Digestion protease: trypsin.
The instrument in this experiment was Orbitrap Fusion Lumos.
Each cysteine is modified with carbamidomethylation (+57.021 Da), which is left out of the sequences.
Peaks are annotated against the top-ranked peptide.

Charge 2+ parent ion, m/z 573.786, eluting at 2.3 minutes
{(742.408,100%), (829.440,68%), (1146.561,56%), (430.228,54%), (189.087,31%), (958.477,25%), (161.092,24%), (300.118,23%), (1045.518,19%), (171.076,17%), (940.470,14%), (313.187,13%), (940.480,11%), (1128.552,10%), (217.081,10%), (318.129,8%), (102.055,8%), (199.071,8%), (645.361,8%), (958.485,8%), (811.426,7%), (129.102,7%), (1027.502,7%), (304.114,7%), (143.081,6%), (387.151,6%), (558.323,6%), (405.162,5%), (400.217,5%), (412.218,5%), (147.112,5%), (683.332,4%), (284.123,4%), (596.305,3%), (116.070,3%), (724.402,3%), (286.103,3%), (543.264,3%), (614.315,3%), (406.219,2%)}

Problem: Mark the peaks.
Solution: {"147.112": "y1", "430.228": "y4", "558.323": "y5", "645.361": "y6", "742.408": "y7", "829.440": "y8", "958.485": "y9", "1045.518": "y10", "189.087": "b2", "318.129": "b3", "405.162": "b4", "129.102": "y1-H2O", "412.218": "y4-H2O", "724.402": "y7-H2O", "811.426": "y8-H2O", "406.219": "y8-H2O(2+)", "940.470": "y9-H2O", "1027.502": "y10-H2O", "171.076": "b2-H2O", "300.118": "b3-H2O", "387.151": "b4-H2O", "161.092": "a2", "1146.561": "precursor", "199.071": "int(SE-H2O)", "217.081": "int(SE)", "284.123": "int(PGE)", "286.103": "int(SES-H2O)", "304.114": "int(SES)", "313.187": "int(PSK)", "400.217": "int(SPSK)", "596.305": "int(PSKPGE)", "102.055": "immonium E"}

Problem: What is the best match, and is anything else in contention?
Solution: TSESPSKPGEK
Estimated probability: 0.99

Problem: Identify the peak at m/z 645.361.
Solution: The ion y6 gives the peak at m/z 645.361; it corresponds to the last 6 residues (SKPGEK), charge 1+.

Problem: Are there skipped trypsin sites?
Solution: No.

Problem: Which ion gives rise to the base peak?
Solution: The signal at m/z 742.408 corresponds to y7, namely the last 7 residues (PSKPGEK), charge 1+.

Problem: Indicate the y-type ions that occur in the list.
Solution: y1, y4, y5, y6, y7, y8, y9 and y10.